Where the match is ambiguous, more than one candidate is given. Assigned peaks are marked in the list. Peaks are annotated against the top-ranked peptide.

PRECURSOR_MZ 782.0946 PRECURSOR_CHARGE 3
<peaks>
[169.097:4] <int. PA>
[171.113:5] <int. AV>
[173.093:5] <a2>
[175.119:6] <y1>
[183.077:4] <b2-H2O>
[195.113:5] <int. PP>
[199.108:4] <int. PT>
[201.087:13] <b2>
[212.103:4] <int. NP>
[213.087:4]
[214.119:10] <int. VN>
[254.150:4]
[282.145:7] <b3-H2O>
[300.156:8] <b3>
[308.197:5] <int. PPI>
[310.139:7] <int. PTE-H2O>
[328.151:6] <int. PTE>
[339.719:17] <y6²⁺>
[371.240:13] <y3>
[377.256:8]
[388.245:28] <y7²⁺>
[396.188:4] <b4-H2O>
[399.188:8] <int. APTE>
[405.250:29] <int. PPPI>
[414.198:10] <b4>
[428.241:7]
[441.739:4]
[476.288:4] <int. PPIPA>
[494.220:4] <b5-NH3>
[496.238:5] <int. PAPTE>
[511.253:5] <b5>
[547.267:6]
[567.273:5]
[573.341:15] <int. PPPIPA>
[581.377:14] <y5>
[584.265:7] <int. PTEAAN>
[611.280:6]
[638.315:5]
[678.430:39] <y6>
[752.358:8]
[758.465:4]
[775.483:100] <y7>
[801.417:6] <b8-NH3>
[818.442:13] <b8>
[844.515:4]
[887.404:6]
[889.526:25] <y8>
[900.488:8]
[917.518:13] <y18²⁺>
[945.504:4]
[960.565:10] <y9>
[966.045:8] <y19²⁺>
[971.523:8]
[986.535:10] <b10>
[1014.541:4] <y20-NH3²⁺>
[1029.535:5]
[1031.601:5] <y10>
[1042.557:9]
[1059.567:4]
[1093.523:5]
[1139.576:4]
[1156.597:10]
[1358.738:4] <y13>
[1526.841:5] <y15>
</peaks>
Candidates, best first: {"EAVNPPPIPAPTEAANPPPIPVR": "99%"}
Chemical formula: C107H170N28O31; Matched intensity: 80%; Cleavages seen: 14 of 22; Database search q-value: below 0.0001; Protein match: SH3 domain-containing protein (Esi_0058_0097, D7G4U8); Species: Ectocarpus siliculosus; Observed mass: 2343.262 Da; Order not shown by the fragments: E1-A2, P6-I8, P9-A10, P11-E13, P19-I20, P21-V22

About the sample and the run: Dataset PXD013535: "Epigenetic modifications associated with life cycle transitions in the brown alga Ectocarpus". The sample was sourced from Ectocarpus siliculosus. Sample conditions: strain: Ec32; material: histones from isolated nuclei; extract: acid-extracted histones, SDS-PAGE gel band, protease digest. Proteins were cut into peptides with trypsin. These are HCD spectra acquired on Q Exactive HF-X.